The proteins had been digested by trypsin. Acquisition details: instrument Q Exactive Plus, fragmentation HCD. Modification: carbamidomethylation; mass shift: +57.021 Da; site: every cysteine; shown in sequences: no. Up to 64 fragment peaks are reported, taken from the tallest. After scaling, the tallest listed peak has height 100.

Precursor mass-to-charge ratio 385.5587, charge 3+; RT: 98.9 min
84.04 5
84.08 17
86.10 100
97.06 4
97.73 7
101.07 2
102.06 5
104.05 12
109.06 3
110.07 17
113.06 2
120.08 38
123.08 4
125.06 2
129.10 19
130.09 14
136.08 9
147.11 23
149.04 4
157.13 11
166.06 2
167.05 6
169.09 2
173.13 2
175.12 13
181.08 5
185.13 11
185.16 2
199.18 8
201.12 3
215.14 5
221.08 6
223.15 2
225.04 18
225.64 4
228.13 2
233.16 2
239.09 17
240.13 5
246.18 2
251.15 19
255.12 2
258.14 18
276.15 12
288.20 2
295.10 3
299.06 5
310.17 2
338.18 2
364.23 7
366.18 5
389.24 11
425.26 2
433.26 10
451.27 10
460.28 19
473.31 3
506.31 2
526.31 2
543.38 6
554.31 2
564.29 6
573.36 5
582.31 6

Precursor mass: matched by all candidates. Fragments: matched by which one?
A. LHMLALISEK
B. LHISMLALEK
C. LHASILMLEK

Result: B, LHISMLALEK. The counts of b and y ions that match are 3 for A, 9 for B and 4 for C.

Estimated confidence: high, 99%
Fragment assignments: 84.04 (imm(E-H2O)); 84.08 (imm(K-NH3)); 86.10 (imm(L/I)); 102.06 (imm(E)); 104.05 (imm(M)); 110.07 (imm(H)); 129.10 (y1-H2O+); 130.09 (y1-NH3+); 147.11 (y1+); 157.13 (int. LA-CO); 173.13 (int. IS-CO); 185.13 (int. LA); 201.12 (int. IS); 223.15 (a2+); 251.15 (b2+); 258.14 (y2-H2O+); 276.15 (y2+); 338.18 (int. HIS); 364.23 (b3+); 389.24 (y3+); 433.26 (b4-H2O+); 451.27 (b4+); 460.28 (y4+); 554.31 (a5+); 564.29 (b5-H2O+); 573.36 (y5+); 582.31 (b5+)